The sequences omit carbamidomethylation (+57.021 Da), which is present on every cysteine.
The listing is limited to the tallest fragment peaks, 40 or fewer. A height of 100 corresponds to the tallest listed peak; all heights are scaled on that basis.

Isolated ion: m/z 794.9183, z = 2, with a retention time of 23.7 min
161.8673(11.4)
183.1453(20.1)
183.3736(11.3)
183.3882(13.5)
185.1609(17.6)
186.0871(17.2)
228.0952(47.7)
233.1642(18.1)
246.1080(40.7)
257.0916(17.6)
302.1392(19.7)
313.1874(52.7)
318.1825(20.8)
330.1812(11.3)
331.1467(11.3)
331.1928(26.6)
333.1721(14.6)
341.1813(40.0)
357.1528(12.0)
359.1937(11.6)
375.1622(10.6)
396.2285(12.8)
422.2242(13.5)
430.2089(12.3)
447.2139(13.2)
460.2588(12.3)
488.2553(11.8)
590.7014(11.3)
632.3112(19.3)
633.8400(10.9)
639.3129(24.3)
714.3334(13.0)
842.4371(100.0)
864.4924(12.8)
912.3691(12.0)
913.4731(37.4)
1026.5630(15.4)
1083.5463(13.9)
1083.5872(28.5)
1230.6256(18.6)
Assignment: GTSIFGLAPLNAQDGK
Est. probability: 0.99
Calculated monoisotopic mass: 1587.8257 Da; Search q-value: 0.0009
Explained peaks: 842.4371 y8+, 228.0952 b3-H2O+, 246.1080 b3+, 341.1813 b4-H2O+, 913.4731 y9+, 1083.5872 y11+, 331.1928 a4+, 639.3129 int PLNAQD, 318.1825 int IFG, 302.1392 y3-NH3+, 632.3112 y6+, 1230.6256 y12+, 186.0871 int NA, 1026.5630 y10+, 447.2139 y4+, 396.2285 int APLN, 488.2553 b5-H2O+, 359.1937 b4+

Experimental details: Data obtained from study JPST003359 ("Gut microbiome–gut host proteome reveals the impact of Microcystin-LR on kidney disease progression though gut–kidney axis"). Sample details: treatment: no microcystin-LR. Protease used: trypsin.